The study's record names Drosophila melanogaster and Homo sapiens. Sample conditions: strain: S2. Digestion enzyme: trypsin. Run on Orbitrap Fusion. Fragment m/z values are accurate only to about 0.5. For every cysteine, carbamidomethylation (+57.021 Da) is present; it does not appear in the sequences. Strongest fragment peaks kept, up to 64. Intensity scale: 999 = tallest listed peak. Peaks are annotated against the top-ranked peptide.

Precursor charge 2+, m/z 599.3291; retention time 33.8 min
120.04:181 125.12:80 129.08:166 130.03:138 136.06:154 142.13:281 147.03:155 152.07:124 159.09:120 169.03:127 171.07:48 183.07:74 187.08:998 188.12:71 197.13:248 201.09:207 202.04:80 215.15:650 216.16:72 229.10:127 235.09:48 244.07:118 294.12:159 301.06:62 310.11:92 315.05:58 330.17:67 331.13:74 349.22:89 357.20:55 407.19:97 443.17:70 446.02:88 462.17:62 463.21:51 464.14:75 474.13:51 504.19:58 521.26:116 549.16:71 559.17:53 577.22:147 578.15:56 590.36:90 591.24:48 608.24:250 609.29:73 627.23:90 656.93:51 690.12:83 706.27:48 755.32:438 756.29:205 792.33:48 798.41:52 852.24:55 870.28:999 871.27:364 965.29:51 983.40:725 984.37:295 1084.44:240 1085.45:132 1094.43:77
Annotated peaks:
ion	m/z
y1 +K	147.03
y2 +F	294.12
y3 +L	407.19
y4 +N	521.26
y5 +S	608.24
y6 +F	755.32
y7 +D	870.28
y8 +I	983.40
y9 +T	1084.44
b2 +LT	215.15
b4 +ID	443.17
y1-H2O	129.08
y4-NH3	504.19
b2-H2O	197.13
b3-H2O	310.11
a2	187.08
Imm-F	120.04
y5 M+1	609.29
y6 M+1	756.29
y7 M+1	871.27
y8 M+1	984.37
y9 M+1	1085.45
Peptide call: LTIDFSNLFK (confidence 99%)
Monoisotopic mass: 1196.6441 Da | Error: -0.4 ppm | Intensity explained: 65% | Bond coverage: 9 of 9 | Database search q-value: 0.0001 | Protein match: Discs large 5, isoform A (Dlg5, Q9VKG8) | Protein positions: 1754-1763 | Protein's organism: Drosophila melanogaster